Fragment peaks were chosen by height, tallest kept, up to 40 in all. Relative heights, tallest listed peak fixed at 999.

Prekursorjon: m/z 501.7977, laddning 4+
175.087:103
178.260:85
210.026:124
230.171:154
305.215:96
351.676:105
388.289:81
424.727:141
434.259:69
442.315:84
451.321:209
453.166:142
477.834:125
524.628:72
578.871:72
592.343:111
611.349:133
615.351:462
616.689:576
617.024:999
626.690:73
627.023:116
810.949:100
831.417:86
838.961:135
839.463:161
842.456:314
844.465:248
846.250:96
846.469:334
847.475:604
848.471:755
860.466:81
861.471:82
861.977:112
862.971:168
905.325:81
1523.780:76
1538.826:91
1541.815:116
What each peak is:
305.215 cleaved tag
424.727 b4++
434.259 b1
442.315 y2++
451.321 y1
477.834 y3++
578.871 y4++
831.417 b4-NH3
Proposed sequence: (+304.21)-EREEW(+15.99)AK(+304.21)K(+304.21) 40%; none of these 60%

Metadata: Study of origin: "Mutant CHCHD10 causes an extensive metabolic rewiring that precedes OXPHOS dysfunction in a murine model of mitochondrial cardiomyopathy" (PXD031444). Source organism: Mus musculus. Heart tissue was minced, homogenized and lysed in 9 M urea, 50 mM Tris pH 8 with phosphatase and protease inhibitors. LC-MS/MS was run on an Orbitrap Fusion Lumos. Sample conditions: material: heart. Protease used: trypsin. The fragmentation method was HCD, and the measurements were made on Orbitrap Fusion Lumos.